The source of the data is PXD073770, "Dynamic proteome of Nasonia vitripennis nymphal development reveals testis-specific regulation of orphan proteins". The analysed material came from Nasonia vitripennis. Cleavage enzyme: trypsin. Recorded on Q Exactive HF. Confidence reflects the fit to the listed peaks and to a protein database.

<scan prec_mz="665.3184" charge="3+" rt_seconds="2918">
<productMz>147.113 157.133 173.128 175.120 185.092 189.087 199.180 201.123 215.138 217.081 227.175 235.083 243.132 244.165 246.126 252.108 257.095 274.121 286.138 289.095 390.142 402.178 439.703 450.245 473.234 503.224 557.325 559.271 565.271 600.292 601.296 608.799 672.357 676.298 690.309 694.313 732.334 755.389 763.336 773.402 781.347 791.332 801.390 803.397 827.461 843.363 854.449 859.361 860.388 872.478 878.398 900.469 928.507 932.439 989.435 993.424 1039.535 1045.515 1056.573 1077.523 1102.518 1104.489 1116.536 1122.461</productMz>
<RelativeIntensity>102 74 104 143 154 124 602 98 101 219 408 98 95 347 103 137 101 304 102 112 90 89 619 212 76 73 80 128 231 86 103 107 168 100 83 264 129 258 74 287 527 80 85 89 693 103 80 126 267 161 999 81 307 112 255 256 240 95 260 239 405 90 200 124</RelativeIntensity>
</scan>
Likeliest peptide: SEVKDITVEDPSEDFQR
Probability correct: 0.99
Alternatives: none
Mods: none
Elemental formula: C84H132N22O34
Precursor mass error: +2.9 ppm
Bonds covered: 12 of 16
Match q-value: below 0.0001
Source protein: Histone acetyltransferase type B catalytic subunit (A0A7M7QH56)
Protein positions: 255-271
Species: Nasonia vitripennis
Measured neutral mass: 1992.933 Da
Peaks accounted for: 175.120 is y1, 450.245 is y3, 565.271 is y4, 694.313 is y5, 781.347 is y6, 878.398 is y7, 439.703 is y7(2+), 993.424 is y8, 1122.461 is y9, 217.081 is b2, 559.271 is b5, 672.357 is b6, 773.402 is b7, 872.478 is b8, 1116.536 is b10, 676.298 is y5-18, 763.336 is y6-18, 860.388 is y7-18, 755.389 is b7-18, 189.087 is a2, 173.128 is TV-28 internal, 185.092 is PS internal, 201.123 is TV internal, 215.138 is IT internal
Another precursor seems to contribute: LILEQMQNDPK, 2+, precursor 664.85. Ions: 147.113 is y1, 227.175 is b2, 244.165 is y2, 473.234 is y4, 601.296 is y5, 732.334 is y6, 989.435 is y8, 1102.518 is y9